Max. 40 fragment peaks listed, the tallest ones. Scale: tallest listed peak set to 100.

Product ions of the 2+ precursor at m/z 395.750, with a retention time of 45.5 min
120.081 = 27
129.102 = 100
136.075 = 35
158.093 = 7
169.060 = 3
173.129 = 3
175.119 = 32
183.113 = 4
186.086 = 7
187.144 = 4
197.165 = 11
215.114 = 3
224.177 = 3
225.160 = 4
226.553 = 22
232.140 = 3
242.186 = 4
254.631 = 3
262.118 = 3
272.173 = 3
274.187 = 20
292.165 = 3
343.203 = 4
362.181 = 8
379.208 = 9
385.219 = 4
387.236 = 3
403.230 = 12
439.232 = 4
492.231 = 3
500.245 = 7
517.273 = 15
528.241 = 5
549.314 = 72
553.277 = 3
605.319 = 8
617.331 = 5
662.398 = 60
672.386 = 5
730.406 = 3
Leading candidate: KLGIFGR
Estimated confidence: 99%
Modifications: none
Molecular formula: C37H63N11O8
Theoretical neutral mass: 789.4861 Da
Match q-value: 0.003
Protein: Uncharacterized protein (CBS1_09925, A0AAE6CEC7)
Protein positions: 105-111
Specificity: one end was not made by the enzyme
Residues the ladder does not order: G3-I4
Annotated peaks:
- 120.081: immonium F
- 158.093: y1-NH3
- 175.119: y1
- 215.114: y2-NH3
- 224.177: b2-H2O
- 225.160: b2-NH3
- 232.140: y2
- 242.186: b2
- 362.181: y3-NH3
- 379.208: y3
- 387.236: prec-NH3++
- 549.314: y5
- 662.398: y6

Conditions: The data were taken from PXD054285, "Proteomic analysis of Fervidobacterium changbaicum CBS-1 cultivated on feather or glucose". Sample from Fervidobacterium changbaicum. Recorded for this sample: strain: CBS-1; genome: CP026721. Peptides were generated by digestion with trypsin. Acquisition instrument: Orbitrap Exploris 480.